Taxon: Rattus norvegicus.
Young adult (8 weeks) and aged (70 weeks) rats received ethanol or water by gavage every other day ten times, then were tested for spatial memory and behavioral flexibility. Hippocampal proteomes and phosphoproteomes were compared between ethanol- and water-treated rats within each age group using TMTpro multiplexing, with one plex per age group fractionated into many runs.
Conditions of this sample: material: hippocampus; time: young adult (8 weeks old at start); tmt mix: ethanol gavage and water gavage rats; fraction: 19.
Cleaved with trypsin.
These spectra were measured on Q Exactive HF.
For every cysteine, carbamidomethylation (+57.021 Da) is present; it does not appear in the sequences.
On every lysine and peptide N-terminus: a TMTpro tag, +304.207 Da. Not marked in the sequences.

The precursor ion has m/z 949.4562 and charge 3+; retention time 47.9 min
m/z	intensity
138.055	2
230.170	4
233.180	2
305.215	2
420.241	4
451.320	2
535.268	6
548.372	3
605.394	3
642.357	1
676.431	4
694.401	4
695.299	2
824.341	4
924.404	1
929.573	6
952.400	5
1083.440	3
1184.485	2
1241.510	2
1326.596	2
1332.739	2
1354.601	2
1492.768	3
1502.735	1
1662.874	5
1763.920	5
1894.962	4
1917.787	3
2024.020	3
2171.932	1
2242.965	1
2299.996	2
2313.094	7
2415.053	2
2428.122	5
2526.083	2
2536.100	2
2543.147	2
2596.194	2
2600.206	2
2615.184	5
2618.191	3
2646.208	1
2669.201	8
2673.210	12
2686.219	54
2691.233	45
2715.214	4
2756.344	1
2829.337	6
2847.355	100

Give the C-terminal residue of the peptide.
Lysine, symbol K.

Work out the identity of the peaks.
y(7) 929.57, b(2) 535.27, y(14) 1763.92, b(5) 952.40, y(13) 1662.87, b(1) 420.24, y(4) 676.43, y(15) 1894.96, b(4) 824.34, y(3) 605.39, y(11) 1492.77, b(6) 1083.44, b(13) 1917.79, y(2) 548.37, b(7) 1184.49, cleaved tag 305.22, y(10) 1332.74, b(9) 1354.60, b(8) 1241.51, a(9) 1326.60, b(3) 695.30, y(1) 451.32, a(5) 924.40

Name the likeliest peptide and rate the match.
{"DDCEQMTGLCSCRPGVAGPK": "high"}

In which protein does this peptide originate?
Agrin (Agrn, P25304), residues 752 to 771.

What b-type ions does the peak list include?
b1, b2, b3, b4, b5, b6, b7, b8, b9 and b13.

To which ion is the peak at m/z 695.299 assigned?
The peak at m/z 695.299 is the ion b(3), which here means the first 3 residues (DDC), charge 1+.